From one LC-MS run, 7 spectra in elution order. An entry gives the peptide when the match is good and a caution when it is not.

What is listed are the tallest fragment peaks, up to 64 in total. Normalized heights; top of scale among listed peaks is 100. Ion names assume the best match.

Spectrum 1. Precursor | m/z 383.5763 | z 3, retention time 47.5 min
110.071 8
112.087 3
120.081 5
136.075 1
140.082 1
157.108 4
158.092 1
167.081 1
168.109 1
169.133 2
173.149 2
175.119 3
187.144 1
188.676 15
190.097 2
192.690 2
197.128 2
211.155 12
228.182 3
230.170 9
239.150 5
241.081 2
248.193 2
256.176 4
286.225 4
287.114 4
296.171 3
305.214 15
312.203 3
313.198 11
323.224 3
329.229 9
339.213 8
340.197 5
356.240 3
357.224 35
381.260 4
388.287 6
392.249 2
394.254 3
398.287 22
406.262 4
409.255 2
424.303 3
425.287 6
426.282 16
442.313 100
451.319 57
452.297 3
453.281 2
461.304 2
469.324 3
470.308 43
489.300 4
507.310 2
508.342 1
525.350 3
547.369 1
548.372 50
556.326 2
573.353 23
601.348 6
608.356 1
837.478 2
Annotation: [(451.319, "y1+ +K[+304.2071]"), (548.372, "y2+ +P"), (256.176, "b2+ +RV"), (357.224, "b3+ +T"), (470.308, "b4+ +I"), (601.348, "b5+ +M"), (239.150, "b2-NH3+"), (120.081, "b2-NH3++"), (339.213, "b3-H2O+"), (340.197, "b3-NH3+"), (452.297, "b4-H2O+"), (453.281, "b4-NH3+"), (228.182, "a2+"), (329.229, "a3+"), (442.313, "a4+"), (573.353, "a5+"), (112.087, "immonium R-NH3"), (305.214, "cleaved tag")]
ID: RVTIMPK[+304.2071] (99%)
Molecular formula: C45[13C]7H94N12[15N]2O12S
Explained intensity: 66%
Bond coverage: 5 of 6
Order taken from the database: R1-V2

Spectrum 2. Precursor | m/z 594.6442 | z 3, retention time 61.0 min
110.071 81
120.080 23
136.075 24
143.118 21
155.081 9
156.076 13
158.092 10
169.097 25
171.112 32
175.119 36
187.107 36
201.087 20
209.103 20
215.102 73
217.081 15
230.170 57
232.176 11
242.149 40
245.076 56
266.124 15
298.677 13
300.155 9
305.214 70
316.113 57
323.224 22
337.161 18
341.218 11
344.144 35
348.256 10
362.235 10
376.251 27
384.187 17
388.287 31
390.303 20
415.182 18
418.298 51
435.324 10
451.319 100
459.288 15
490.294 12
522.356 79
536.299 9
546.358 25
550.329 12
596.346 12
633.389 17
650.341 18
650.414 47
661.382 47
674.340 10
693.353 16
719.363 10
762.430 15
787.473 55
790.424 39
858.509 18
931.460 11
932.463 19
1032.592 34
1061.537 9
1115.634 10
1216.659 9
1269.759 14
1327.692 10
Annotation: [(175.119, "y1+ +R"), (931.460, "y8+"), (362.235, "b1+ +[+304.2071]-G"), (536.299, "b3+ +SS"), (650.341, "b4+ +N"), (158.092, "y1-NH3+"), (384.187, "y3-NH3+"), (719.363, "b5-H2O+"), (120.080, "immonium F"), (305.214, "cleaved tag"), (932.463, "y8+ iso1")]
ID: [+304.2071]-GSSNSLPSQAFPER isolated at M+1 (75%)

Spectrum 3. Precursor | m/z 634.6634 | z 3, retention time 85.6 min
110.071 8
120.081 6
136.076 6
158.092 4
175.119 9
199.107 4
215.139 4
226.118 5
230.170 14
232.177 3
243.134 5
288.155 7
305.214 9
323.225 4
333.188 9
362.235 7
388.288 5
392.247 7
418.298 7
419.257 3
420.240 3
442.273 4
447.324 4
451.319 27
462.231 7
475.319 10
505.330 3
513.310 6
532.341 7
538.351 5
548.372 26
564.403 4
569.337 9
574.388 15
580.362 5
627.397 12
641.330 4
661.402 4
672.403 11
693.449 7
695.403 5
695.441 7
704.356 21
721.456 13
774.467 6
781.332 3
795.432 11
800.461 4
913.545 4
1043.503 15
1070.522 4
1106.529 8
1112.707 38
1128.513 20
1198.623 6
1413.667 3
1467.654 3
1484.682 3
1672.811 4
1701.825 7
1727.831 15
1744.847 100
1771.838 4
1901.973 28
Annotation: [(175.119, "y1+ +R"), (333.188, "y3+ +TG"), (462.231, "y4+ +E"), (704.356, "y6+ +LE"), (1128.513, "y10+"), (1484.682, "y14+"), (418.298, "b1+ +[+304.2071]-I"), (774.467, "b5+"), (1198.623, "b9+"), (158.092, "y1-NH3+"), (1467.654, "y14-NH3+"), (1901.973, "parent+"), (305.214, "cleaved tag")]
ID: [+304.2071]-ILGADTSVDLEETGR, carrying a sodium ion in place of a proton (+21.982 Da) at an undetermined site (40%)

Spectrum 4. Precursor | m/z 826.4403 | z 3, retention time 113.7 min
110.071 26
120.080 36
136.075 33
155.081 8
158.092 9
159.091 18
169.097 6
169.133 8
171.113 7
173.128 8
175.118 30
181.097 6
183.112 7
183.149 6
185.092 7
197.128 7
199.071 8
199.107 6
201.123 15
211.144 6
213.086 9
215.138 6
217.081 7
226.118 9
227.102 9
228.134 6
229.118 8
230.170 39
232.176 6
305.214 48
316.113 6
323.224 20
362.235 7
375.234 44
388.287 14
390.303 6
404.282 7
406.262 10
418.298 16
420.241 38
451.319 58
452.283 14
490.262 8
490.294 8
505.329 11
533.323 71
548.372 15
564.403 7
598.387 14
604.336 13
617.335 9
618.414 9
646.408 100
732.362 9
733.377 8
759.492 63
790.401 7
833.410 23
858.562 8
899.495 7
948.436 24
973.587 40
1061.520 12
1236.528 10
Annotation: [(175.118, "y1+ +R"), (375.234, "y3+ +SL"), (490.262, "y4+ +N[+0.9840]"), (732.362, "y6+ +NQ"), (833.410, "y7+ +T"), (948.436, "y8+ +D"), (1061.520, "y9+ +I"), (420.241, "b1+ +[+304.2071]-D"), (533.323, "b2+ +I"), (646.408, "b3+ +L"), (759.492, "b4+ +L"), (858.562, "b5+ +V"), (973.587, "b6+ +D"), (158.092, "y1-NH3+"), (505.329, "a2+"), (618.414, "a3+"), (173.128, "internal SL-CO"), (183.112, "internal SL-H2O"), (199.071, "internal SE-H2O"), (201.123, "internal SL"), (217.081, "internal SE"), (228.134, "internal LN"), (229.118, "internal DL"), (305.214, "cleaved tag")]
ID: [+304.2071]-DILLVDLNSEIDTNQN[+0.9840]SLR (85%); [+304.2071]-DILLVDLNSEIDTN[+0.9840]QNSLR (15%)
Molecular formula: C99[13C]7H178N26[15N]2O39
Explained intensity: 54%
Bond coverage: 13 of 18
Source protein: Disabled homolog 2 (Dab2, P98078)
Order taken from the database: L7-E10, N14-Q15, S17-L18

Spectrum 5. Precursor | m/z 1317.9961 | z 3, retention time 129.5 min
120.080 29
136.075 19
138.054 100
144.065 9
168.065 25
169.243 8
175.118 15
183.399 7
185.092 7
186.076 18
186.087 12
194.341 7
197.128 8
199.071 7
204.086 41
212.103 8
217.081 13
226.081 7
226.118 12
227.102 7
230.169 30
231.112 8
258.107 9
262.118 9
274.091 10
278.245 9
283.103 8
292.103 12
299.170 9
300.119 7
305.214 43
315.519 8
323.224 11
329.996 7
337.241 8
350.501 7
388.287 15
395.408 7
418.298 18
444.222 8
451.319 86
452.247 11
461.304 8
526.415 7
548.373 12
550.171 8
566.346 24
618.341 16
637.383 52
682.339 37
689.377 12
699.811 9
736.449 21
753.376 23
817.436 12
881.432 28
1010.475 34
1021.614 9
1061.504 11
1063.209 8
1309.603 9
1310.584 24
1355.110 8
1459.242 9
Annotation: [(451.319, "y1+ +K[+304.2071]"), (566.346, "y2+ +D"), (637.383, "y3+ +A"), (736.449, "y4+ +V"), (452.247, "b1+ +[+304.2071]-M[+15.9949]"), (682.339, "b3+ +TE"), (753.376, "b4+ +A"), (881.432, "b5+ +Q"), (1010.475, "b6+ +E"), (1310.584, "b9+ +DGQ"), (618.341, "b3-CH4SO+"), (689.377, "b4-CH4SO+"), (817.436, "b5-CH4SO+"), (1061.504, "b7-CH4SO+"), (299.170, "internal IGQ"), (120.080, "immonium F"), (136.075, "immonium Y"), (305.214, "cleaved tag")]
ID: [+304.2071]-M[+15.9949]TEAQEDGQSTSELIGQFGVGFYSAFLVADK[+304.2071] isolated at M+2 (90%)
Molecular formula: C163[13C]14H271N37[15N]4O58S
Explained intensity: 46%
Bond coverage: 10 of 30
Source protein: Endoplasmin (Hsp90b1, P08113)
Order taken from the database: T2-E3, D7-Q9, S10-L27

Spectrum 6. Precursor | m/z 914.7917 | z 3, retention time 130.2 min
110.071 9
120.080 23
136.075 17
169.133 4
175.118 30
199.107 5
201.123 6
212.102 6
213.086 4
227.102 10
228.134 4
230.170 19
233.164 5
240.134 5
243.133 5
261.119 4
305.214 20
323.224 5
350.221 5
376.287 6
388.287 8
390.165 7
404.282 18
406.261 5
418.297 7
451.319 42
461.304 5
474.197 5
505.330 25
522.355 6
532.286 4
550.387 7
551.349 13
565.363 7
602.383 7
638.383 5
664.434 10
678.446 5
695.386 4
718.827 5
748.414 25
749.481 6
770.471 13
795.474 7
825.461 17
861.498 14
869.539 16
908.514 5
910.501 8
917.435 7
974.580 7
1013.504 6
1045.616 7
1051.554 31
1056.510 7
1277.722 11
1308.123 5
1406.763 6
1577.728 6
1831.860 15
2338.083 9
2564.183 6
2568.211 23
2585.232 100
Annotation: [(175.118, "y1+ +R"), (418.297, "b1+ +[+304.2071]-I"), (505.330, "b2+ +S"), (748.414, "b5+ +GAD"), (861.498, "b6+ +I"), (305.214, "cleaved tag")]
ID: [+304.2071]-ISGADINSIC[+57.0215]QESGM[+15.9949]LAVREN[+0.9840]R isolated at M+1 (25%); [+304.2071]-ISGADIN[+0.9840]SIC[+57.0215]QESGM[+15.9949]LAVRENR isolated at M+1 (20%); [+304.2071]-ISGADINSIC[+57.0215]Q[+0.9840]ESGM[+15.9949]LAVRENR isolated at M+1 (5%)

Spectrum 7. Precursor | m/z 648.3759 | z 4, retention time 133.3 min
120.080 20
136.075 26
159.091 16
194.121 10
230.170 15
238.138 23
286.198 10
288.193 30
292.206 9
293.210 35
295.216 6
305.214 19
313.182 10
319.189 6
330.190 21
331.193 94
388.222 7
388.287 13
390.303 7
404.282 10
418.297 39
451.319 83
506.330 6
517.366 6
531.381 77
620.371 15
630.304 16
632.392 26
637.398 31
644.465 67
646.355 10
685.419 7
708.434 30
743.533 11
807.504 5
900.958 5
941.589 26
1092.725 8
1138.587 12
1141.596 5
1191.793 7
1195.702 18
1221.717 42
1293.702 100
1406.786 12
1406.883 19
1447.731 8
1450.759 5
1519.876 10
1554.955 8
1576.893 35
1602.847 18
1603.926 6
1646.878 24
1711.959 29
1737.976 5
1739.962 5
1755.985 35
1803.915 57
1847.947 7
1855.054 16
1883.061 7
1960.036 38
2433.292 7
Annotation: [(451.319, "y1+ +K[+304.2071]"), (637.398, "y2+ +W"), (708.434, "y3+ +A"), (807.504, "y4+ +V"), (1450.759, "y9+"), (1646.878, "y11+ +PV"), (1847.947, "y13+ +SN"), (418.297, "b1+ +[+304.2071]-L"), (531.381, "b2+ +L"), (644.465, "b3+ +I"), (743.533, "b4+ +V"), (1293.702, "b9+"), (1406.786, "b10+ +I"), (1519.876, "b11+ +L"), (1883.061, "b14+ +TYV"), (620.371, "y2-NH3+"), (390.303, "a1+"), (1855.054, "a14+"), (136.075, "immonium Y"), (159.091, "immonium W"), (305.214, "cleaved tag")]
ID: [+304.2071]-LLIVSNPVDILTYVAWK[+304.2071], carrying a calcium ion in place of two protons (+37.947 Da) at an undetermined site (90%)
Source protein: L-lactate dehydrogenase A chain (Ldha, P06151)

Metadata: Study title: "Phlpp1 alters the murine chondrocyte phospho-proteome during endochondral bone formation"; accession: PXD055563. The sample was sourced from Mus musculus. Enzyme: trypsin. MS/MS acquired on Orbitrap Fusion Lumos.